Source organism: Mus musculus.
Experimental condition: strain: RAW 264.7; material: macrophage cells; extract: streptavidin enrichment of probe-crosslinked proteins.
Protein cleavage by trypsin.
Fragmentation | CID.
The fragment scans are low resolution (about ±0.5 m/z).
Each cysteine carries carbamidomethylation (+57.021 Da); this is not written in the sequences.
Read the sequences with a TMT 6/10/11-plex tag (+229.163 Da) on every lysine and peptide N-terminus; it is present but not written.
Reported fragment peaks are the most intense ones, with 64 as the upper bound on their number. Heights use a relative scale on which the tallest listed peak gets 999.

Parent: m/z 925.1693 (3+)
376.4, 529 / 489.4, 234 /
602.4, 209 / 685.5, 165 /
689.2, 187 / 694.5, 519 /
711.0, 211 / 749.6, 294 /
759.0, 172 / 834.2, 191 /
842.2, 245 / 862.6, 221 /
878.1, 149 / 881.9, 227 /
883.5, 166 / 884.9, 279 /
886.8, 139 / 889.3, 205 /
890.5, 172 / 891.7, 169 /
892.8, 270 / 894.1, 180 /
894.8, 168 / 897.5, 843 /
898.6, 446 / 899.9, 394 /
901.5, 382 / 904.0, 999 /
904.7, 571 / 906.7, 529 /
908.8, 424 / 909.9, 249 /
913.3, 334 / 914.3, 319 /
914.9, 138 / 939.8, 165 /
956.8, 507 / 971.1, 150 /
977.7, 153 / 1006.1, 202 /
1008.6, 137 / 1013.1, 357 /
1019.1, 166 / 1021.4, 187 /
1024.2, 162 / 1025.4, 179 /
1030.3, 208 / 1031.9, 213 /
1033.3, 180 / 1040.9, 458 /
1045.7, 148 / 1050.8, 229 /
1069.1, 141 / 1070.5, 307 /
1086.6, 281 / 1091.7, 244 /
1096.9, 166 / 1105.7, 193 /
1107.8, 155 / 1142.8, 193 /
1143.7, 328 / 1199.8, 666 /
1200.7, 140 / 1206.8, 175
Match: IITHP[Oxidation]NFNGNTLDNDIM[Oxidation]LIK
How sure: 0.55
Competing matches: IITH[Oxidation]PNFNGNTLDNDIM[Oxidation]LIK, 0.15
Positional isomers that this scan does not fully resolve.
Identified fragments, assuming the first:
1199.8 b19^2
376.4 y1
694.5 b4
956.8 b15^2
1040.9 y16^2
1013.1 b16^2
749.6 y4
1086.6 b17^2
842.2 b13^2
1091.7 y7
489.4 y2
862.6 y5
711.0 y10^2
602.4 y3
1206.8 y8
977.7 y6